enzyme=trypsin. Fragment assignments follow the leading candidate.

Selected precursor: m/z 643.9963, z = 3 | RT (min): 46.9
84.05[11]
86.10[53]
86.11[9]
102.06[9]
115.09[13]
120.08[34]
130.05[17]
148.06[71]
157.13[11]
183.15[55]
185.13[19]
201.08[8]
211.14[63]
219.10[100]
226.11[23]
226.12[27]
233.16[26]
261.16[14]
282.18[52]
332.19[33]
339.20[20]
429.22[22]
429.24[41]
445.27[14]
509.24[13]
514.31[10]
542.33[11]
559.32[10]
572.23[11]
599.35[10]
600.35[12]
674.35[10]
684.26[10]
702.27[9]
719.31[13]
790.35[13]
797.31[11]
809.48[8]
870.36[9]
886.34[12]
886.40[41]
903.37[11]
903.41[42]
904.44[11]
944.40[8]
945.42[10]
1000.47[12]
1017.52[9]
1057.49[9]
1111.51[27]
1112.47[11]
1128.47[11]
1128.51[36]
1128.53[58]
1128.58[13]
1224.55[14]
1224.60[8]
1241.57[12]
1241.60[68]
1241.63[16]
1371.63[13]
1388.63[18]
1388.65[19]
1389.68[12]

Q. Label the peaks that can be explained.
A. 86.10 is immonium L/I, 130.05 is y1-H2O+, 148.06 is y1+, 157.13 is a2+, 183.15 is int IP-CO, 185.13 is b2+, 201.08 is y2-H2O+, 211.14 is int IP, 219.10 is y2+, 233.16 is int FL-CO, 261.16 is int FL, 282.18 is int PIA, 332.19 is b3+, 429.24 is y4+, 559.32 is b5+, 674.35 is b6+, 886.40 is b8-NH3+, 903.41 is b8+, 1000.47 is b9+, 1111.51 is b10-NH3+, 1128.53 is b10+, 1224.60 is b11-NH3+, 1241.60 is b11+

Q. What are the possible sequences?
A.
- LAFLNDDNPQIFIPIAE | 99%